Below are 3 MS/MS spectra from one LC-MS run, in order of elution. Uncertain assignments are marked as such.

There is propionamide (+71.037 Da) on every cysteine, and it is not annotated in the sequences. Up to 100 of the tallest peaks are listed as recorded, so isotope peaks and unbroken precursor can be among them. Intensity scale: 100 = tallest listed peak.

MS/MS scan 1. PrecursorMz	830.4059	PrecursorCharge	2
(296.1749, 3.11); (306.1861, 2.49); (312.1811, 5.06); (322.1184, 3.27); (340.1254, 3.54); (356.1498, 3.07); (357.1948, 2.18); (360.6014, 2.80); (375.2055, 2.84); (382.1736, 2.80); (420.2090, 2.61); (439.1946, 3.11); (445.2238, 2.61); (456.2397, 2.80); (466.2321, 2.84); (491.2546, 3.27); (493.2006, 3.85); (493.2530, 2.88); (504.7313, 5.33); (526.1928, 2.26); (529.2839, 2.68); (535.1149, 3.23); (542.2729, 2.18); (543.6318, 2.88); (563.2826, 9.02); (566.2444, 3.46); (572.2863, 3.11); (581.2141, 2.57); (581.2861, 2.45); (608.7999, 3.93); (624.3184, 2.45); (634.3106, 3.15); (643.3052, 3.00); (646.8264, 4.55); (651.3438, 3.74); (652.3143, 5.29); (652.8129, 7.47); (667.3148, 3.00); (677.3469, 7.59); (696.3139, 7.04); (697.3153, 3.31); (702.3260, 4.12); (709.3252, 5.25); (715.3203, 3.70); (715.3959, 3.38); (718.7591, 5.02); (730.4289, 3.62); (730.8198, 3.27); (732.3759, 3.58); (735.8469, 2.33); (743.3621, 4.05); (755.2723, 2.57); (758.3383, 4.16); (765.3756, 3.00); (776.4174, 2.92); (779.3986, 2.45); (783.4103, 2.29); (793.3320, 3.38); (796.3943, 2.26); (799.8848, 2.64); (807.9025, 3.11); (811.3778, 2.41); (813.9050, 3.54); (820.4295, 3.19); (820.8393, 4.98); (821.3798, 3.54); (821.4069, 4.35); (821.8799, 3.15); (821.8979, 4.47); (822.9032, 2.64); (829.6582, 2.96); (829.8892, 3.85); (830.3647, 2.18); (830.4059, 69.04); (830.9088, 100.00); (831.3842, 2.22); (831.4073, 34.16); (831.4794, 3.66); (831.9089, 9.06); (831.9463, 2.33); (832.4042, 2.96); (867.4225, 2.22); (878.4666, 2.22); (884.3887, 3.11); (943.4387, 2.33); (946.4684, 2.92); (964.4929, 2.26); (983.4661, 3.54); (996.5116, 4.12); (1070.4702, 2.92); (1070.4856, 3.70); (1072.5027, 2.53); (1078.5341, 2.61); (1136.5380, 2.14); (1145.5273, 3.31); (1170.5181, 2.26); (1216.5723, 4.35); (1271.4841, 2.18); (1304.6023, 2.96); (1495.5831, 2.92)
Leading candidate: AWVSHDSTVSVADASK [99%]
Neutral mass: 1658.797 Da
What each peak is: 420.2090 is y4+, 491.2546 is y5+, 677.3469 is y7+, 776.4174 is y8+, 964.4929 is y10+, 1216.5723 is y12+, 608.7999 is y12++, 652.3143 is y13++, 357.1948 is b3+, 581.2861 is b5+, 696.3139 is b6+, 884.3887 is b8+, 983.4661 is b9+, 1070.4856 is b10+, 946.4684 is y10-H2O+, 643.3052 is y13-H2O++, 563.2826 is b5-H2O+, 821.4069 is precursor-H2O++, 821.8979 is precursor-NH3++, 830.4059 is precursor++, 322.1184 is internal SHD-H2O, 340.1254 is internal SHD, 439.1946 is internal VSHD, 652.8129 is y13++ M+1, 697.3153 is b6+ M+1, 830.9088 is precursor++ M+1, 831.4073 is precursor++ M+2, 831.9089 is precursor++ M+3

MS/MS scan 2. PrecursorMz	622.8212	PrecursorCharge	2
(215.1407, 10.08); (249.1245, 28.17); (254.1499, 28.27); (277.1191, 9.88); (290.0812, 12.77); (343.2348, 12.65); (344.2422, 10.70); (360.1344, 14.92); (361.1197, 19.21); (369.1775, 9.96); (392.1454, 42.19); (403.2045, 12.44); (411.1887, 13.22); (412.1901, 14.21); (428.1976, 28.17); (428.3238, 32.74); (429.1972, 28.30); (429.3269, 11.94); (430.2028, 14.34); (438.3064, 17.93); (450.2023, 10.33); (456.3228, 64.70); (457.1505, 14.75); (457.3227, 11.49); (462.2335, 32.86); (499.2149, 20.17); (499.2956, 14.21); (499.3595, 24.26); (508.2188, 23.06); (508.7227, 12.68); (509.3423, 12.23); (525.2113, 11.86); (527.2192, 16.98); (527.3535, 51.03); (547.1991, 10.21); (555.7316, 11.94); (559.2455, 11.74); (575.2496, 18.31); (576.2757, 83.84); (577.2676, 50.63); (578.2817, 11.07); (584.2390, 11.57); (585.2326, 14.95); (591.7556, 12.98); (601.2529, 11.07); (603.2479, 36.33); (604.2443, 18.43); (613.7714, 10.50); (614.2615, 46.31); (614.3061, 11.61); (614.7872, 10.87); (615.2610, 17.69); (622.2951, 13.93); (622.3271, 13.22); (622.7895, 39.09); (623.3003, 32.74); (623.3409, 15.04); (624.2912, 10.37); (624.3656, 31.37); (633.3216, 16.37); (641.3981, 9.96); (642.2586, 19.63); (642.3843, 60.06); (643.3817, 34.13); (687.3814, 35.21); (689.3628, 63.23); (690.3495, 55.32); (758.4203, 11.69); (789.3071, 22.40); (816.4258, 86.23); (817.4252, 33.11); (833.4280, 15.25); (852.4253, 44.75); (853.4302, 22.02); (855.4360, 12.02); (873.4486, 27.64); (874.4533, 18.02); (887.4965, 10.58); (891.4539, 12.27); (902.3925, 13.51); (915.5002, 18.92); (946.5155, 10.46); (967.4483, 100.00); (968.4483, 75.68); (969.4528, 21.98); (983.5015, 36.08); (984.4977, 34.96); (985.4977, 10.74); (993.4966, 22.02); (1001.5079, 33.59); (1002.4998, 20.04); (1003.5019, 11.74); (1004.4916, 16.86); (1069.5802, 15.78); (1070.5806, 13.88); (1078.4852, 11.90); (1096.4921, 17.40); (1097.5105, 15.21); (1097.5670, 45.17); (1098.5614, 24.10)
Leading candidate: KITIADCGQ[Ammonia-loss]LE [25%]
Neutral mass: 1243.628 Da
What each peak is: 429.1972 is y4+, 603.2479 is y5+, 789.3071 is y7+, 902.3925 is y8+, 343.2348 is b3+, 456.3228 is b4+, 527.3535 is b5+, 642.3843 is b6+, 816.4258 is b7+, 873.4486 is b8+, 1097.5670 is b10+, 411.1887 is y4-H2O+, 585.2326 is y5-H2O+, 438.3064 is b4-H2O+, 509.3423 is b5-H2O+, 855.4360 is b8-H2O+, 967.4483 is b9-NH3+, 428.3238 is a4+, 499.3595 is a5+, 614.3061 is precursor-NH3++, 361.1197 is internal ADC, 429.3269 is a4+ M+1, 430.2028 is y4+ M+1, 457.3227 is b4+ M+1, 643.3817 is b6+ M+1, 817.4252 is b7+ M+1, 874.4533 is b8+ M+1, 968.4483 is b9-NH3+ M+1, 969.4528 is b9-NH3+ M+2, 1098.5614 is b10+ M+1

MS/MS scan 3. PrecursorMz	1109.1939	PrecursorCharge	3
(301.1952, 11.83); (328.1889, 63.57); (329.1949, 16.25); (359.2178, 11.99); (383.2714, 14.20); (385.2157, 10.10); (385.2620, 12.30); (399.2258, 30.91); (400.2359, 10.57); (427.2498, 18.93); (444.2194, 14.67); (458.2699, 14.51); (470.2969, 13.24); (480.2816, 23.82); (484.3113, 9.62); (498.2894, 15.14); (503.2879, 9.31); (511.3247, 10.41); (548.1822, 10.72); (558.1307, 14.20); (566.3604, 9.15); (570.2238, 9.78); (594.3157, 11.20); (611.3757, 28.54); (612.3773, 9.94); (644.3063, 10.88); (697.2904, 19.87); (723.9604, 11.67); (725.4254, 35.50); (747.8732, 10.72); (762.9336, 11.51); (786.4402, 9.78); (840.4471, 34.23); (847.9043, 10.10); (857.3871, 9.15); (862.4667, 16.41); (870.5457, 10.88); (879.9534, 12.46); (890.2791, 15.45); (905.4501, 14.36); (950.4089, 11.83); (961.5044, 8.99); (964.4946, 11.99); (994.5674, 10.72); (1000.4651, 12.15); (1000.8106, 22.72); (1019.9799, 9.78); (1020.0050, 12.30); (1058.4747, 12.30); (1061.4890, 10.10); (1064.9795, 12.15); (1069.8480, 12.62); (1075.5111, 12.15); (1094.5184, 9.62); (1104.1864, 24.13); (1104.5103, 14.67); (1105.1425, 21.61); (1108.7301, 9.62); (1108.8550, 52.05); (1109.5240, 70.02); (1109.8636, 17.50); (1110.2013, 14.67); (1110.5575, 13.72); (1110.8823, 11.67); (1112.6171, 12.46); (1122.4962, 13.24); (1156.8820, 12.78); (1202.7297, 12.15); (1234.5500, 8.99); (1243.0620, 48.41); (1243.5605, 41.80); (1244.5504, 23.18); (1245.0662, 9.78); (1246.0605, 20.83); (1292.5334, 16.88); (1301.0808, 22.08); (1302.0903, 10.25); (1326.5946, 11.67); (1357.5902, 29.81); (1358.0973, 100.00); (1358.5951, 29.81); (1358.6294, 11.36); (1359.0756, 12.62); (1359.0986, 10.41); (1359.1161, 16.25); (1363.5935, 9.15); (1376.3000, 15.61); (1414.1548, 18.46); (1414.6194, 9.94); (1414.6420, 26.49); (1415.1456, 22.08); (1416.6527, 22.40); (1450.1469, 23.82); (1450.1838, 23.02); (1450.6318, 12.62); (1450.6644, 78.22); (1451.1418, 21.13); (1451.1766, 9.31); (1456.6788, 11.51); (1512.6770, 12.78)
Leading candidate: VDIVAINDPFIDLNYMVYM[Oxidation]FQYDSTHGK isolated at M+1 [60%]; VDIVAINDPFIDLNYMVYM[Oxidation]FQ[Deamidated]YDSTHGK [20%]
Neutral mass: 3324.560 Da (M+1 peak)
What each peak is (best match): 644.3063 is y6+, 950.4089 is y15++, 1243.0620 is y20++, 1357.5902 is y22++, 1414.1548 is y23++, 328.1889 is b3+, 427.2498 is b4+, 498.2894 is b5+, 611.3757 is b6+, 725.4254 is b7+, 840.4471 is b8+, 1234.5500 is y20-NH3++, 480.2816 is b5-H2O+, 470.2969 is a5+, 1108.8550 is precursor+++, 399.2258 is internal DIVA, 329.1949 is b3+ M+1, 612.3773 is b6+ M+1, 1243.5605 is y20++ M+1, 1358.0973 is y22++ M+1, 1358.5951 is y22++ M+2, 1359.0986 is y22++ M+3

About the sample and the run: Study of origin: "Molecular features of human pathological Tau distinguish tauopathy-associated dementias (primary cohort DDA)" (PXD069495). The sample was sourced from Homo sapiens. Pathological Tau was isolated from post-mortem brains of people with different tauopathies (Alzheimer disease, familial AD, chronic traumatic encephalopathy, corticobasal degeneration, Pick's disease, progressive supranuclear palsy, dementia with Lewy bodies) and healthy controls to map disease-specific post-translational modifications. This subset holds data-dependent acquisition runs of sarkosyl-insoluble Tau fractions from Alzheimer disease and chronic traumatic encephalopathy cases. enzyme=trypsin. MS instrument: timsTOF Pro.